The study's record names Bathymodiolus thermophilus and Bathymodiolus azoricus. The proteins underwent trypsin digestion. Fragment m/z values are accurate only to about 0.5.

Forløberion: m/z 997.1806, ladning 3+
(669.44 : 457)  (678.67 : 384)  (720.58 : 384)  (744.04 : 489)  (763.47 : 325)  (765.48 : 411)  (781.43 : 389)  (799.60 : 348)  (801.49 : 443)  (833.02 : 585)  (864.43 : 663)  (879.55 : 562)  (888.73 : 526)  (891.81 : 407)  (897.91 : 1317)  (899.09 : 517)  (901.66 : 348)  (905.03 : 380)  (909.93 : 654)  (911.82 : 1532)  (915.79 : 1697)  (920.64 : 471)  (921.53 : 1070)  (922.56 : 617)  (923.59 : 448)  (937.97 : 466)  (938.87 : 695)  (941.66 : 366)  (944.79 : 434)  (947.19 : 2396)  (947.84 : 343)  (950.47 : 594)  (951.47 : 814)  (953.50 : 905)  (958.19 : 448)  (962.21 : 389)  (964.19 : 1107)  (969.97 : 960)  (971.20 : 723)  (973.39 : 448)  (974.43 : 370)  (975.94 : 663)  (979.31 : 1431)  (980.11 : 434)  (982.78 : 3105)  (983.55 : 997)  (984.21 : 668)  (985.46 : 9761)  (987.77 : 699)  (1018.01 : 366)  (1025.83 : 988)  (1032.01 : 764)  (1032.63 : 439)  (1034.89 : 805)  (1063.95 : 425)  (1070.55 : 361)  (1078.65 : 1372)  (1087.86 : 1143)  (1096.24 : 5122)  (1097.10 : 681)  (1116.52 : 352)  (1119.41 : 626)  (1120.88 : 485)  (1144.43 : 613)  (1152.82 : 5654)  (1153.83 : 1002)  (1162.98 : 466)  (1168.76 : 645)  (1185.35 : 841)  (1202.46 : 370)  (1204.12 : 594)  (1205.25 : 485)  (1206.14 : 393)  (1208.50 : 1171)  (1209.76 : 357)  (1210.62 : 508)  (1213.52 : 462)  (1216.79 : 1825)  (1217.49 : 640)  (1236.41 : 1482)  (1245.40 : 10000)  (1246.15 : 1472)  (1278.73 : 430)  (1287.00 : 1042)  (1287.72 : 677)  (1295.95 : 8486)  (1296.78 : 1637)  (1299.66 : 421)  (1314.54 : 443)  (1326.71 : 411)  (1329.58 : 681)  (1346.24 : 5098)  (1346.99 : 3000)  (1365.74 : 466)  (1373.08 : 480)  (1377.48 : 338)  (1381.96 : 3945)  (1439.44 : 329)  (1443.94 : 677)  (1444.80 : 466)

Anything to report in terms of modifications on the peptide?
Yes, record oxidation on M20.

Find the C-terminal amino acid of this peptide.
Lysine (K)

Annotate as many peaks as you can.
y25^3 (897.91); y16^2 (911.82); y26^3 (921.53); y17^2 (947.19); y18^2 (982.78); b20^2 (1034.89); y20^2 (1096.24); y21^2 (1152.82); b12 (1168.76); y22^2 (1216.79); y23^2 (1245.40); y24^2 (1295.95); y11 (1299.66); b14 (1326.71); y25^2 (1346.24); y26^2 (1381.96)

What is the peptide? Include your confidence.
{"INATTGQIQVAATGLNHETM[+15.9949]PSYTLTIK": "almost certain"}

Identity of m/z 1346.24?
The ion observed at m/z 1346.24 is y25^2. It represents the last 25 residues (TTGQIQVAATGLNHETMPSYTLTIK), charge 2+.

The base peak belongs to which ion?
The peak at m/z 1245.40 comes from y23^2, that is, the last 23 residues (GQIQVAATGLNHETMPSYTLTIK), charge 2+.